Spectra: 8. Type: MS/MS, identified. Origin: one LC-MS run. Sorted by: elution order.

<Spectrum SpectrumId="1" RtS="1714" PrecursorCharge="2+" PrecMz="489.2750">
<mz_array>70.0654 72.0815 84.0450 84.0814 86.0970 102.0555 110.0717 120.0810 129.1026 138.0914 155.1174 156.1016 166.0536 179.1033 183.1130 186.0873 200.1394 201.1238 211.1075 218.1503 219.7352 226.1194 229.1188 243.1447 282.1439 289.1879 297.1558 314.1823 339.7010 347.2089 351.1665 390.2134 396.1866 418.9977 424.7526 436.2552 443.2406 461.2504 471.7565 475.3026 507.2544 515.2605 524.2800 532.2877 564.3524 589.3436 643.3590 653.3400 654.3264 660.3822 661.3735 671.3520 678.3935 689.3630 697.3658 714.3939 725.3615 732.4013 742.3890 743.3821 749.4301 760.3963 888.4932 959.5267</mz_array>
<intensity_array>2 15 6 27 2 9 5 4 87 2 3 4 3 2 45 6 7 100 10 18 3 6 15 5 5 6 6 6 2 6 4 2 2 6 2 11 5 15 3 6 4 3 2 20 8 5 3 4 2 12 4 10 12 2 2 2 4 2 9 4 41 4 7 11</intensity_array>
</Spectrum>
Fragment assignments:
72.08 → Imm-V
84.05 → Imm-E-H2O
84.08 → Imm-K-NH3
102.06 → a1
120.08 → Imm-F
186.09 → internal AN
200.14 → y2-H2O
201.12 → a2
211.11 → b2-H2O
218.15 → y2
229.12 → b2
243.14 → internal NK
282.14 → b3-H2O
289.19 → y3
314.18 → internal ANK
339.70 → y6²⁺
347.21 → internal KFA
390.21 → internal NKF
396.19 → b4-H2O
424.75 → y8²⁺
436.26 → y4
461.25 → internal ANKF
475.30 → internal KFAK
524.28 → b5-H2O
564.35 → y5
661.37 → y6-NH3
671.35 → b6-H2O
678.39 → y6
689.36 → b6
732.40 → y7-NH3
742.39 → b7-H2O
749.43 → y7
760.40 → b7
888.49 → b8
Suggested sequence: EVANKFAKA
Assignment confidence: near certain
Competing matches: none in contention
Cleavages seen: 8 of 8; Taxon: Homo sapiens

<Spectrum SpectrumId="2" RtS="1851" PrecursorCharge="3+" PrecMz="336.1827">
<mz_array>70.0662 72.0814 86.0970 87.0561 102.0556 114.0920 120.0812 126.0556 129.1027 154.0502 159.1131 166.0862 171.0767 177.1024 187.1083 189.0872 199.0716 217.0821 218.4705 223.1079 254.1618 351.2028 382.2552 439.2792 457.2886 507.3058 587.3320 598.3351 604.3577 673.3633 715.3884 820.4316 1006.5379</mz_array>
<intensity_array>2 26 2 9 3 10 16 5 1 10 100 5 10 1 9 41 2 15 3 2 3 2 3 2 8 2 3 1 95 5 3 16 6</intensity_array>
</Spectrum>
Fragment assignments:
70.07 → Imm-P
72.08 → Imm-V
102.06 → Imm-E
120.08 → Imm-F
159.11 → a2
166.09 → y1
187.11 → b2
189.09 → internal SE-CO
199.07 → internal SE-H2O
217.08 → internal SE
223.11 → y2
254.16 → internal PR
351.20 → y3
382.26 → internal PRK
439.28 → internal PRKG
507.31 → y4
587.33 → y5-NH3
604.36 → y5
715.39 → y6-H2O
820.43 → y7
1006.54 → precursor
Suggested sequence: SVSEPRKGF
Assignment confidence: near certain
Competing matches: none in contention
Cleavages seen: 6 of 8; Taxon: Homo sapiens

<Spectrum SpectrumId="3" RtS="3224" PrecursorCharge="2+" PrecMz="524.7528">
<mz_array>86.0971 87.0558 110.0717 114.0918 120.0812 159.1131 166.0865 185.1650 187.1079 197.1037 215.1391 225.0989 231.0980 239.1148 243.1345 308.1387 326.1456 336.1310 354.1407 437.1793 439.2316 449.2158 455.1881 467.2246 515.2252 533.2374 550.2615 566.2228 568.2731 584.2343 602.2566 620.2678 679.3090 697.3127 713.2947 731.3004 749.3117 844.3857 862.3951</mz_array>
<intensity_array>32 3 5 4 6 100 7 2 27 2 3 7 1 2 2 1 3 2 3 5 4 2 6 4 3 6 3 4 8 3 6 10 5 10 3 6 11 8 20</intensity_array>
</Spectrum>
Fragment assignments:
86.10 → Imm-L/I
110.07 → Imm-H
120.08 → Imm-F
159.11 → a2
166.09 → y1
187.11 → b2
197.10 → internal SH-CO
215.14 → internal IE-CO
225.10 → internal SH
231.10 → internal TE
239.11 → internal HT
243.13 → internal IE
326.15 → internal SHT
336.13 → internal ESH-H2O
354.14 → internal ESH
455.19 → internal ESHT
467.22 → internal IESH
515.23 → y4-H2O
533.24 → y4
602.26 → y5-H2O
620.27 → y5
731.30 → y6-H2O
749.31 → y6
844.39 → y7-H2O
862.40 → y7
Suggested sequence: SVIESHTEF
Assignment confidence: near certain
Competing matches: none in contention
Cleavages seen: 5 of 8; Taxon: Homo sapiens

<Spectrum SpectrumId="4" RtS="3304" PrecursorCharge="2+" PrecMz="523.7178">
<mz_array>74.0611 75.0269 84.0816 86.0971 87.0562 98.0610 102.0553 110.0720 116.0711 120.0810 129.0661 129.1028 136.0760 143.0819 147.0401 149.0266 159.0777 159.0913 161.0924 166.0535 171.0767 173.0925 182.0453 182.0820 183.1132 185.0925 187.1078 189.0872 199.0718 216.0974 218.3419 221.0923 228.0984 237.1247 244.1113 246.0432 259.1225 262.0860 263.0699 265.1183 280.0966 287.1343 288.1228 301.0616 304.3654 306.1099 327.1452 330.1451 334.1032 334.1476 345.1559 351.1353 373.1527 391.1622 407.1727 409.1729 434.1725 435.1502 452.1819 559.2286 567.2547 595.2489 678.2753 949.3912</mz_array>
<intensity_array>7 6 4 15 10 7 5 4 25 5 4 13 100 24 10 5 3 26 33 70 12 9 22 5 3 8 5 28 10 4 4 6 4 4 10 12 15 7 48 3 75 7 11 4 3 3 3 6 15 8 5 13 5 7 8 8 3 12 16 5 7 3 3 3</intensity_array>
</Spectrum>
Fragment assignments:
74.06 → Imm-T
87.06 → Imm-N
102.06 → y1-CH4SO
136.08 → Imm-Y
159.09 → Imm-W
161.09 → a2
166.05 → y1
171.08 → b2-H2O
173.09 → internal TA
189.09 → b2
216.10 → y2-CH4SO
221.09 → internal YG
237.12 → internal TY-CO
262.09 → y2-H2O
263.07 → y2-NH3
265.12 → internal TY
280.10 → y2
287.13 → y3-CH4SO
327.15 → internal GWT-H2O
334.10 → y3-NH3
345.16 → internal GWT
351.14 → y3
391.16 → b4-H2O
407.17 → internal YGW
409.17 → b4
434.17 → y4-H2O
452.18 → y4
567.25 → a5
595.25 → b5
Suggested sequence: STYGWTANM(+15.99)
Assignment confidence: near certain
Competing matches: none in contention
Cleavages seen: 6 of 8

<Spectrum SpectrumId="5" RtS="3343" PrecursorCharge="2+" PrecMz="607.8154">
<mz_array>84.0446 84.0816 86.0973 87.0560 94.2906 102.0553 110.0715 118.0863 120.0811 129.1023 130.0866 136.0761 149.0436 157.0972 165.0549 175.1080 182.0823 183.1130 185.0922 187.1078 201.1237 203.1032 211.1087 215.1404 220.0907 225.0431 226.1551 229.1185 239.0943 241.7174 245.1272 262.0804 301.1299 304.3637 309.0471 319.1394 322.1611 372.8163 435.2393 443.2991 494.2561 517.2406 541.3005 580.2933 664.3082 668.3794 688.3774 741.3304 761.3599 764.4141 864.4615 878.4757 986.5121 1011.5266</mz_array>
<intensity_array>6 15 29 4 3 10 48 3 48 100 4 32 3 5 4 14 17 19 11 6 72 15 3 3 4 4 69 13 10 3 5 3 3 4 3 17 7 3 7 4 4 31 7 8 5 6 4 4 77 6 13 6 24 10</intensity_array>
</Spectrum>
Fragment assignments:
84.04 → Imm-E-H2O
84.08 → Imm-K-NH3
102.06 → a1
110.07 → Imm-H
120.08 → Imm-F
136.08 → Imm-Y
182.08 → y1
201.12 → a2
211.11 → b2-H2O
226.16 → internal PK
229.12 → b2
245.13 → internal PF
301.13 → y2-H2O
319.14 → y2
517.24 → y4
664.31 → y5
668.38 → internal PKPFPT
761.36 → y6
878.48 → b8-H2O
986.51 → y8
Suggested sequence: EVPKPFPTHY
Assignment confidence: near certain
Competing matches: none in contention
Cleavages seen: 6 of 9; Taxon: Homo sapiens

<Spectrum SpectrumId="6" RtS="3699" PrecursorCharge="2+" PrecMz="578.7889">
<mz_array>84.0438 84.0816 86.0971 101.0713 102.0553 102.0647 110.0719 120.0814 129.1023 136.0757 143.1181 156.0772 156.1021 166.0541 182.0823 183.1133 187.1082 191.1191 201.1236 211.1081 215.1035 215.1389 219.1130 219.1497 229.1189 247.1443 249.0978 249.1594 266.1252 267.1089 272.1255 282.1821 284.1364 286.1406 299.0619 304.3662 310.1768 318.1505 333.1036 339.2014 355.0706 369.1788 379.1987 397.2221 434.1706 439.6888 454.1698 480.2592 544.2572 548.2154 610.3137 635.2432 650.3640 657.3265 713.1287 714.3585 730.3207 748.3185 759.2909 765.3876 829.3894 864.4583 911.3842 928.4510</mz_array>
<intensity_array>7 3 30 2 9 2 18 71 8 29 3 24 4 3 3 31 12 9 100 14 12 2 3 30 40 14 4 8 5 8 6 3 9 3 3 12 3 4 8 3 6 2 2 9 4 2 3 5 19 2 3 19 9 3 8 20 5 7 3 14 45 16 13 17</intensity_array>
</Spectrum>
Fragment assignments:
84.04 → Imm-E-H2O
86.10 → Imm-L/I
101.07 → Imm-Q
102.06 → a1
110.07 → Imm-H
156.08 → y1
187.11 → internal VD-CO
201.12 → a2
211.11 → b2-H2O
215.10 → internal VD
229.12 → b2
266.13 → y2-H2O
267.11 → y2-NH3
272.13 → internal VDG
284.14 → y2
286.14 → internal DGL
310.18 → b3-H2O
318.15 → internal GLM(+15.99)
397.22 → y3
480.26 → y4-CH4SO
544.26 → y4
650.36 → y6-CH4SO
714.36 → y6
765.39 → y7-CH4SO
829.39 → y7
864.46 → y8-CH4SO
928.45 → y8
Suggested sequence: EVVDGLM(+15.99)LQH
Assignment confidence: near certain
Competing matches: none in contention
Cleavages seen: 7 of 9; Taxon: Homo sapiens

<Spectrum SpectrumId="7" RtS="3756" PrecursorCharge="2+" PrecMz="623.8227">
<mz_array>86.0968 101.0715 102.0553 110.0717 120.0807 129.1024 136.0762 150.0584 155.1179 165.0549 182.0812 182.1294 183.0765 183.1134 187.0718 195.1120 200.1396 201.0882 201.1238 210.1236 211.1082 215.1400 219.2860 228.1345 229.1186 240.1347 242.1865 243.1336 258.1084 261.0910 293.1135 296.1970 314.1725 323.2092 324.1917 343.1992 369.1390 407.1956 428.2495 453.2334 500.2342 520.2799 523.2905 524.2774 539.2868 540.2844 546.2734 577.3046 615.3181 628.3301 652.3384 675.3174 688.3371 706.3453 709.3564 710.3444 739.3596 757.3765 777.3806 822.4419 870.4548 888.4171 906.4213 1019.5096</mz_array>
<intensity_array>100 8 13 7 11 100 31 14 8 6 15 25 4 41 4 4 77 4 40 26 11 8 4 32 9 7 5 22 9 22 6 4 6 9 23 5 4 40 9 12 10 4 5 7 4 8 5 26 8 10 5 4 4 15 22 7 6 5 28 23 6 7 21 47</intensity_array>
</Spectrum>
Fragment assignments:
86.10 → Imm-L/I
101.07 → a1
102.06 → Imm-E
150.06 → y1
183.08 → internal EA-H2O
187.07 → internal EG
200.14 → a2
201.09 → internal EA
210.12 → b2-H2O
211.11 → b2-NH3
215.14 → internal IE-CO
228.13 → b2
242.19 → internal LK
243.13 → internal IE
258.11 → internal AEG
261.09 → y2-H2O
314.17 → internal IEA
323.21 → b3-H2O
324.19 → b3-NH3
407.20 → y3
428.25 → internal EGLK
453.23 → b4-NH3
520.28 → y4
523.29 → b5-H2O
524.28 → b5-NH3
577.30 → y5
688.34 → y6-H2O
706.35 → y6
709.36 → b7-H2O
777.38 → y7
822.44 → b8-H2O
888.42 → y8-H2O
906.42 → y8
1019.51 → y9
Suggested sequence: QVIEAEGLKEM
Assignment confidence: near certain
Competing matches: none in contention
Cleavages seen: 8 of 10; Taxon: Homo sapiens

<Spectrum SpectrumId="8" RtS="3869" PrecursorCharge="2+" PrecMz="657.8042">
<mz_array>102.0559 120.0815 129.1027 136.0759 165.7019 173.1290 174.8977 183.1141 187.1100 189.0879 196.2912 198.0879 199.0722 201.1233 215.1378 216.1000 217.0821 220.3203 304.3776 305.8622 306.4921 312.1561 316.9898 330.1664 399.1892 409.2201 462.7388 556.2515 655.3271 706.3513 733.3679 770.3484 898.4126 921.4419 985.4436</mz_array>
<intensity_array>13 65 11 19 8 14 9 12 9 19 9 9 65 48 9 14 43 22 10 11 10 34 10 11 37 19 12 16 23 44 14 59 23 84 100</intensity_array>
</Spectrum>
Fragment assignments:
102.06 → a1
120.08 → Imm-F
173.13 → internal SL-CO
183.11 → internal SL-H2O
189.09 → a2
198.09 → internal SQ-H2O
199.07 → b2-H2O
201.12 → internal SL
216.10 → internal SQ
217.08 → b2
312.16 → b3-H2O
330.17 → b3
399.19 → b4-H2O
409.22 → y3
556.25 → y4
655.33 → y5
706.35 → y6-CH4SO
770.35 → y6
898.41 → y7
921.44 → y8-CH4SO
985.44 → y8
Suggested sequence: ESLSQDVM(+15.99)RSF
Assignment confidence: near certain
Competing matches: none in contention
Cleavages seen: 7 of 10; Taxon: Homo sapiens

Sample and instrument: The sample under study is from Homo sapiens. Experimental condition: extract: MHC class I immunoprecipitated peptides. The peptides went into the measurement without being digested by a protease. Analysis was carried out on orbitrap.